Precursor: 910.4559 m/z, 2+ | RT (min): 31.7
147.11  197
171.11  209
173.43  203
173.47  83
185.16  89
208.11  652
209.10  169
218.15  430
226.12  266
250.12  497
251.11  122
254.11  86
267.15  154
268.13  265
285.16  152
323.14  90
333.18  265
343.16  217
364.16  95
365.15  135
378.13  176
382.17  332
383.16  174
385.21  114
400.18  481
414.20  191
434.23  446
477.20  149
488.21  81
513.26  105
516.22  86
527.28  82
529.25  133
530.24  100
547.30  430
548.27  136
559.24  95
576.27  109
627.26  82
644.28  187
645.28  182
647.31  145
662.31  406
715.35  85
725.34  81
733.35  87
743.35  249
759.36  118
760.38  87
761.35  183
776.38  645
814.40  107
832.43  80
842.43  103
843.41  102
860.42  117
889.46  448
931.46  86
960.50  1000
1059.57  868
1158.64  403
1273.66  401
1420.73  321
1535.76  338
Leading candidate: (+42.01)-NKDFDVVAINDLTDAK (probable) / NK(+42.01)DFDVVAINDLTDAK (outside chance)
PTMs: acetylation on the N-terminus | Molecular formula: C79H126N20O29 | Calculated monoisotopic mass: 1818.9000 Da | Error: -1.5 ppm | Intensity explained: 66% | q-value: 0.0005 | Residues whose order the peaks leave open: N10-D11
Fragment ions for the leading candidate:
147.11,y1+
171.11,internal VA
218.15,y2+
267.15,b2-H2O+
268.13,b2-NH3+
285.16,b2+
333.18,y3+
343.16,internal IND
378.13,internal DFD
382.17,b3-H2O+
383.16,b3-NH3+
385.21,internal DVVA
400.18,b3+
414.20,internal AIND
434.23,y4+
477.20,internal DFDV
547.30,y5+
733.35,a6+
743.35,b6-H2O+
759.36,y7-NH3+
761.35,b6+
776.38,y7+
832.43,y15++
860.42,b7+
889.46,y8+
931.46,b8+
960.50,y9+
1059.57,y10+
1158.64,y11+
1273.66,y12+
1420.73,y13+
1535.76,y14+

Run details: The sample comes from Fusobacterium nucleatum subsp. nucleatum ATCC 23726. Proteins alkylated, acetone precipitated and trypsin digested; peptides desalted and analysed by nano LC-MS/MS on an Orbitrap Fusion with PicoView ion source. Recorded for this sample: strain: ATCC 23726. The protein sample was treated with trypsin for digestion. Which instrument and fragmentation? Orbitrap Fusion and HCD.